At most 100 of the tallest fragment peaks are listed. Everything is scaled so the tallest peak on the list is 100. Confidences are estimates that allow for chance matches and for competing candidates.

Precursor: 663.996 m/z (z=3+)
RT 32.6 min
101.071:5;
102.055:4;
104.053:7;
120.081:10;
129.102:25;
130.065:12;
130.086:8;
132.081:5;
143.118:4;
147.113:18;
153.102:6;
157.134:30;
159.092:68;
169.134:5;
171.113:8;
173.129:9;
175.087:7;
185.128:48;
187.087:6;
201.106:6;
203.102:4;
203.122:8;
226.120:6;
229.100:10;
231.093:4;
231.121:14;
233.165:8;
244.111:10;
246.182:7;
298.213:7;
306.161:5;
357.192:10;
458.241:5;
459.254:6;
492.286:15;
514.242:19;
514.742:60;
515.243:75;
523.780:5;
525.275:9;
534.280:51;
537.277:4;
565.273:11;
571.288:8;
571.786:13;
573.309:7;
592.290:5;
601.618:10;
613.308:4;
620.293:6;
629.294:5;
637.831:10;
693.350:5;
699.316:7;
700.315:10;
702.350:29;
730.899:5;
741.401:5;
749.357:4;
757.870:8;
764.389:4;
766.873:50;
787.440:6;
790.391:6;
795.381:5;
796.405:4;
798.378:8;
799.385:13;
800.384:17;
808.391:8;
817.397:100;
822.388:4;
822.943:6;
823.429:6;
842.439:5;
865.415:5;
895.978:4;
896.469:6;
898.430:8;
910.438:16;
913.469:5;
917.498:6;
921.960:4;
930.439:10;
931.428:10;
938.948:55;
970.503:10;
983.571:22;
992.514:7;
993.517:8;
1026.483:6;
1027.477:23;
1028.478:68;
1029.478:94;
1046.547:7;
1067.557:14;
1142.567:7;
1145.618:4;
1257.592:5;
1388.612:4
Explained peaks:
immonium Q: 101.071
immonium E: 102.055
immonium M: 104.053
y1-H2O: 129.102
y1-NH3: 130.086
a2: 143.118
y1: 147.113
b2-H2O: 153.102
immonium W: 159.092
b2: 171.113
y2: 246.182
b3: 357.192
b4: 458.241
y8++: 459.254
y9++: 523.780
y10++: 573.309
y11++: 637.831
y12-H2O++: 693.350
y12++: 702.350
y13-H2O++: 757.870
y13++: 766.873
b14-H2O++: 798.378
y14-H2O++: 808.391
y14++: 817.397
y15++: 910.438
y8: 917.498
y16-NH3++: 930.439
y16++: 938.948
y9: 1046.547
y10: 1145.618
Likeliest peptide: LGWTEEEVEQRAANMVK
Reliability: near certain
Formula: C85H136N24O29S; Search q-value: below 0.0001; Protein match: Glutamine--scyllo-inositol transaminase (Celly_3038, F0RDB3); Taxon: Cellulophaga lytica

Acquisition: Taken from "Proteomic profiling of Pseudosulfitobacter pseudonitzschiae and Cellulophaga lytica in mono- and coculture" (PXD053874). The study covers Cellulophaga lytica and Pseudosulfitobacter pseudonitzschiae. Experimental condition: material: cells from agar colonies; medium: RMAR agar (1.2% agar). Peptides were generated by digestion with trypsin. MS2 spectra: HCD, acquired on Orbitrap Exploris 480.